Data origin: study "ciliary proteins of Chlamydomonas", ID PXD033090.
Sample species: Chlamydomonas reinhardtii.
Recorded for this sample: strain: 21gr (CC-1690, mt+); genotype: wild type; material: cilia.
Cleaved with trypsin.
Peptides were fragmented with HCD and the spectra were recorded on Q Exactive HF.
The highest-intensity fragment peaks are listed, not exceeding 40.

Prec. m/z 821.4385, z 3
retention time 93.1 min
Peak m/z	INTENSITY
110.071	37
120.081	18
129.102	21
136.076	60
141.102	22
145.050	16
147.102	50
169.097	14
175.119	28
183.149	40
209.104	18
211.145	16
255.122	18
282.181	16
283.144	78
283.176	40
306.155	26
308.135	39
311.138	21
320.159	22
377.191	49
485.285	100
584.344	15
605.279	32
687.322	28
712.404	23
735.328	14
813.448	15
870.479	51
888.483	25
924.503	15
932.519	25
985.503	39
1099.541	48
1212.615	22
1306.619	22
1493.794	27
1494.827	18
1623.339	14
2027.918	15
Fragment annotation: y5 (485.285), a2 (283.144), imm. Y (136.076), y9 (870.479), int. PAHA (377.191), y11 (1099.541), int. PI-CO (183.149), int. PGK (283.176), y10 (985.503), imm. H (110.071), y1 (175.119), b6 (687.322), y15 (1493.794), int. PAH (306.155), y18++ (888.483), y7 (712.404), int. PA-CO (141.102), y12 (1212.615), b2 (311.138), int. AH (209.104), imm. F (120.081), int. PI (211.145), int. PIA (282.181), y8 (813.448), y6 (584.344), int. PA (169.097)
Peptide matches: {"YFPAHAPGKPIALNDGTQVPGGVR": "very strong, 99%"}
Modified residues: none; Chemical formula: C112H172N32O31; Calculated monoisotopic mass: 2461.2866 Da; Precursor error: +2.9 ppm; Cleavages seen: 12 of 23; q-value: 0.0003; Source protein: EML-like second beta-propeller domain-containing protein (CHLRE_06g303400v5, A0A2K3DR49); Species: Chlamydomonas reinhardtii; Neutral mass: 2461.294 Da; Order taken from the database: Y1-F2, P3-A6, P7-K9, P10-A12, P20-V23